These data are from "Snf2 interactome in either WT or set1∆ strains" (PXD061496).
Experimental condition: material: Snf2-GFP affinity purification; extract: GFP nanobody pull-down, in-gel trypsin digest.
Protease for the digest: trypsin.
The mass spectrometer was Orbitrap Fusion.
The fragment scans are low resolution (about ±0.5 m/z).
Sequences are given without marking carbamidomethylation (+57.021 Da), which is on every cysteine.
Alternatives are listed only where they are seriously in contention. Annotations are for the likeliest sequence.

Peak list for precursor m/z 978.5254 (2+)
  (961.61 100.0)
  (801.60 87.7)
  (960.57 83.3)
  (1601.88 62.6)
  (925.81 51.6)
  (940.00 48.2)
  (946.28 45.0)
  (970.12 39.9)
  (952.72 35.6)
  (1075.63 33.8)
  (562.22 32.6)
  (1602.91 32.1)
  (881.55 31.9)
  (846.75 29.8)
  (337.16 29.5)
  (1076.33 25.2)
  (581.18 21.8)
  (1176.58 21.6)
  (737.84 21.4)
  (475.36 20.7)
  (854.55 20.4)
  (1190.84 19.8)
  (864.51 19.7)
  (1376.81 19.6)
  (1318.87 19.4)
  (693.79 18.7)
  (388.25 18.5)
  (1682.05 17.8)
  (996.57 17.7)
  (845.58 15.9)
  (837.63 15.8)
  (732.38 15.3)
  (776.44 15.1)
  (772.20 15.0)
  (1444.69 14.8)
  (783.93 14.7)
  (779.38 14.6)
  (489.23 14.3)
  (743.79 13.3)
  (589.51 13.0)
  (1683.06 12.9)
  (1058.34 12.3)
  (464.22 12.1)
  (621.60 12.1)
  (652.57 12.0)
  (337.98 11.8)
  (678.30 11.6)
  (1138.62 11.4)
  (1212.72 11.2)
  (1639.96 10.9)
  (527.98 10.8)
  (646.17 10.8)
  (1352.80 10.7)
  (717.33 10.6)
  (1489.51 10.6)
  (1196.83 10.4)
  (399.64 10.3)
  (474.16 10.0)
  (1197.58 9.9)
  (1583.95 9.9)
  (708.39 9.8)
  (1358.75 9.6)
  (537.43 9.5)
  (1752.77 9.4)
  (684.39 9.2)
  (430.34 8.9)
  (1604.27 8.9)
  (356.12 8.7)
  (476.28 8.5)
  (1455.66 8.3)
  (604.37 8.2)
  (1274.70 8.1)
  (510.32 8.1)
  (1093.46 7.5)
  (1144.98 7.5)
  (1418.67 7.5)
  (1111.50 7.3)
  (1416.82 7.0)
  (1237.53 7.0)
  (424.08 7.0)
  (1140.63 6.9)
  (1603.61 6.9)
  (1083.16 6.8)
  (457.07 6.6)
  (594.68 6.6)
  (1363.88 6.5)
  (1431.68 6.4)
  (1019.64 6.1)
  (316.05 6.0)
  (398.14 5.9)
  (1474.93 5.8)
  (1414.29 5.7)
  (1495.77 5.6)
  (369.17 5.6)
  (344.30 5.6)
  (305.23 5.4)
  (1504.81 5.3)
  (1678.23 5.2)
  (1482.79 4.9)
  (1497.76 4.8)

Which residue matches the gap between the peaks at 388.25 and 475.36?
Difference 87.11, in line with serine (S) (residue mass 87.03).

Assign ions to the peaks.
y13²⁺	801.60
y8	960.57
y13	1601.88
y9	1075.63
y13+i	1602.91
b7	881.55
y4	475.36
b7-NH3	864.51
y11	1376.81
y3	388.25
b14	1682.05
b8	996.57
y7	845.58
b14+i	1683.06
b11	1352.80
y11-H2O	1358.75
y4+i	476.28
y5	604.37
b9-H2O	1093.46
b9	1111.50
y12	1504.81

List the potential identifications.
KLLPQWDDDQIESLKK
Confidence: 0.99
Next best: none

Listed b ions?
b7, b8, b9, b11 and b14.